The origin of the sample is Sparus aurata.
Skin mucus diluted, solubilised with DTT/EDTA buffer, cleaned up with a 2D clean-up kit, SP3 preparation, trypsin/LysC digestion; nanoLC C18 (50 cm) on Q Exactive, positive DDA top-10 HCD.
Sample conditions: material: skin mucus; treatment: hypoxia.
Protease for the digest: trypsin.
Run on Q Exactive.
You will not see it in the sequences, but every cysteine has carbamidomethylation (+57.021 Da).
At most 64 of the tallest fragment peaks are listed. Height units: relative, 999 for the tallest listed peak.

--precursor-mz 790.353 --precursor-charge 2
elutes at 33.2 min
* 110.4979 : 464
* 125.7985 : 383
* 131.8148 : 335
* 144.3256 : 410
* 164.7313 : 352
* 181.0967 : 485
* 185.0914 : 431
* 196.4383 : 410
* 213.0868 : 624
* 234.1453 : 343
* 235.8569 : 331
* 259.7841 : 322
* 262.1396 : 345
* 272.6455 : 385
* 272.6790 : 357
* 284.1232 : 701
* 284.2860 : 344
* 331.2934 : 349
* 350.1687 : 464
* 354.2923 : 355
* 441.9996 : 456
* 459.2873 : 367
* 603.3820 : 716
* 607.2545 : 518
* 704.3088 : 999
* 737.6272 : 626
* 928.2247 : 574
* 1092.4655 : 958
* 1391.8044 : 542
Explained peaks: {"y2": 262.14, "y5": 607.25, "b2": 213.09, "b3": 284.12, "a2": 185.09}
Putative IDs:
#1 DPASSSEVTVETDDK (strong)
PTMs: none
Elemental formula: C63H102N16O31
Intensity explained: 19%
Cleavages seen: 4 of 14
Protein match: Serrate, RNA effector molecule (SRRT, A0A671VFC3)
Species: Sparus aurata
Residues the ladder does not order: D1-P2, S4-V10, E11-D13, D14-K15